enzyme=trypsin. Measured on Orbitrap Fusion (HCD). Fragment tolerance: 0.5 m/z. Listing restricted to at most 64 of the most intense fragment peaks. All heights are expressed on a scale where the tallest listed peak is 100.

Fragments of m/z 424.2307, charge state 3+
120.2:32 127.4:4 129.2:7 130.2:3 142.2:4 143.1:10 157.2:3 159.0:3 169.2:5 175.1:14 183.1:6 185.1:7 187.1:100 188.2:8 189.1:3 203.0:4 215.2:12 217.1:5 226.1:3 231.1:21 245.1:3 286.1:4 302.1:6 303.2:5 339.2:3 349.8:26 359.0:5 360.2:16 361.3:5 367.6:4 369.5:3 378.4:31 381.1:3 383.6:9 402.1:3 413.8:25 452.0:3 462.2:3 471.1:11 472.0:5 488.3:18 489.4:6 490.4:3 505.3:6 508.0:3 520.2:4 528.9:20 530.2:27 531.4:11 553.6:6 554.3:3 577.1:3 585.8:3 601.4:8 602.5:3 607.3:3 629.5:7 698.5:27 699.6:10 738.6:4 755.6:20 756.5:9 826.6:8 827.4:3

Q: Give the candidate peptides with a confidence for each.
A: TLDDAGPLQGKR - 0.99

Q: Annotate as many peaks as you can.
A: [(187.1, "a2"), (378.4, "y7++"), (698.5, "y6"), (349.8, "y6++"), (413.8, "y8++"), (528.9, "y10++"), (755.6, "y7"), (488.3, "y4"), (360.2, "y3"), (175.1, "y1"), (215.2, "b2"), (471.1, "y9++"), (699.6, "y6 M+1"), (756.5, "y7 M+1"), (601.4, "y5"), (826.6, "y8"), (489.4, "y4 M+1"), (361.3, "y3 M+1"), (602.5, "y5 M+1"), (827.4, "y8 M+1")]